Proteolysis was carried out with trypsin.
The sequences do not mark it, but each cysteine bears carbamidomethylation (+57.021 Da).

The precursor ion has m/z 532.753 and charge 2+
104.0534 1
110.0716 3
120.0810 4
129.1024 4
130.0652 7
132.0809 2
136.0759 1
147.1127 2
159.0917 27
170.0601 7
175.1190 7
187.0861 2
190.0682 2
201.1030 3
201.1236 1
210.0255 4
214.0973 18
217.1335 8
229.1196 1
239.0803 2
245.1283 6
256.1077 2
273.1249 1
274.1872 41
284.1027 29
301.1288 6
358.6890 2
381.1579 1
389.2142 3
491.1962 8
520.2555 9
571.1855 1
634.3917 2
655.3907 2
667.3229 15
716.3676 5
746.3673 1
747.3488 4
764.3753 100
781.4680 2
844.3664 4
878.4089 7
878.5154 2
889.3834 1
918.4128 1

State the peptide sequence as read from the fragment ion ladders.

Neutral precursor mass: 1063.491 Da, from m/z 532.753 at charge 2+.

y series, C-terminal residue first, counted from water plus a proton (19.018):
y1 175.1190: +156.1012 = R
y2 274.1872: +99.0682 = V
y3 389.2142: +115.0270 = D
y4 520.2555: +131.0413 = M
y5 667.3229: +147.0674 = F
y6 764.3753: +97.0524 = P
Step from the last y ion to MH+: 300.12 = a gap that could be H + Y, or N + W

So far the sequence reads <gap 300.12>PFMDVR, with masses in place of the unread parts.

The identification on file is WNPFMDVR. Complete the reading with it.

Gap 300.12 -> WN (300.122)
Its calculated mass is 1063.491 Da, and the precursor gives 1063.491.

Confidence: 0.99
Peak assignments: immonium M = 104.0534, immonium F = 120.0810, immonium W = 159.0917, y1 = 175.1190, PF-CO internal = 217.1335, PF internal = 245.1283, y2 = 274.1872, b2-NH3 = 284.1027, b2 = 301.1288, b3-NH3 = 381.1579, y3 = 389.2142, PFMD internal = 491.1962, y4 = 520.2555, y5 = 667.3229, y6-H2O = 746.3673, y6-NH3 = 747.3488, y6 = 764.3753